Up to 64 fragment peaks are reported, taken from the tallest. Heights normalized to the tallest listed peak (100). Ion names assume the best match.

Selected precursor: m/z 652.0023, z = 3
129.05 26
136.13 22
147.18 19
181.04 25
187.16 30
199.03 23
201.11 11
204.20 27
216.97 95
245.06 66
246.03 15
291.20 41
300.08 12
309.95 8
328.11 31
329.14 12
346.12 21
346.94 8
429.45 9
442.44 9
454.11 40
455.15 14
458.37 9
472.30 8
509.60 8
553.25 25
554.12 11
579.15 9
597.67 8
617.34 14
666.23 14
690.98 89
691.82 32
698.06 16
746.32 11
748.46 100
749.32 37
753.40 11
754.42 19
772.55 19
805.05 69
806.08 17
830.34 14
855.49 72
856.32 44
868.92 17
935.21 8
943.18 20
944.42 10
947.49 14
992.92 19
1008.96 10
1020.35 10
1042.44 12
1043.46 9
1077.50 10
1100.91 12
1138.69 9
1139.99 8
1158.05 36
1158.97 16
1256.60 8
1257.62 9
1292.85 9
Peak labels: y1-18 129.05, imm Y 136.13, y1 147.18, y2 204.20, a2 216.97, b2 245.06, y3 291.20, b3-18 328.11, b3 346.12, y4 454.11, y4 13C 455.15, y5 553.25, y5 13C 554.12, y12^2 617.34, y13^2 690.98, y14^2 748.46, y15^2 805.05, y16^2 855.49, y11 1077.50
Call: DETIDFRGPSGLLVYSGK - near certain
Modified residues: none
Molecular formula: C87H136N22O29
Monoisotopic mass: 1952.9844 Da
Precursor error: +0.4 ppm
Matched intensity: 54%
Bond coverage: 11 of 17
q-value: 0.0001
Observed mass: 1952.985 Da

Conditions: organism=Xenopus laevis. The sample: material: egg extract; extract: biotinylated H3.3 N-terminal tail peptide pull-down, streptavidin beads. Proteins were digested with trypsin. The mass spectrometer used was Orbitrap Fusion, with HCD as the fragmentation method. Fragment m/z values are accurate only to about 0.5.